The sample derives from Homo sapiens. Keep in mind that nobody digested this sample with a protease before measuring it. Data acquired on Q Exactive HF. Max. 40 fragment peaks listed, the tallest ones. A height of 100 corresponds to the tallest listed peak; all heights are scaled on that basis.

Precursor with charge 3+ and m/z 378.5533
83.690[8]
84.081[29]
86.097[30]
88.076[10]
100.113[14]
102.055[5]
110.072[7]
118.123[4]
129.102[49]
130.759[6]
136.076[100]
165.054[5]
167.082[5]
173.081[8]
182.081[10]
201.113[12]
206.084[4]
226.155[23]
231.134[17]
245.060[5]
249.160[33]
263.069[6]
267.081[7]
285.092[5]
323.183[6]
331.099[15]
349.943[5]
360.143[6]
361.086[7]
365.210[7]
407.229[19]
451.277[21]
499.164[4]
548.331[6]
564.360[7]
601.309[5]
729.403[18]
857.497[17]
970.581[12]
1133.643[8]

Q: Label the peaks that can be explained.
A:
y1 +Y	182.081
y3 +PK	407.229
y5 +GH	601.309
y6 +K	729.403
y7 +K	857.497
y8 +I	970.581
a2	249.160
p	1133.643
PK internal	226.155
KGH internal	323.183
KKGH internal	451.277
Imm-K-NH3	84.081
Imm-L/I	86.097
Imm-H	110.072
Imm-Y	136.076

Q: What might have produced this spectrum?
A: YIKKGHPKY
How sure: confident, 99%

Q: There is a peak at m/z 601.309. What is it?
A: The annotation at m/z 601.309 is y5, which stands for the last 5 residues (GHPKY), charge 1+.

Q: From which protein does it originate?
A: Core histone macro-H2A.1 (MACROH2A1, O75367), residues 31 to 39.

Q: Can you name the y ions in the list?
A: y1, y3, y5, y6, y7 and y8.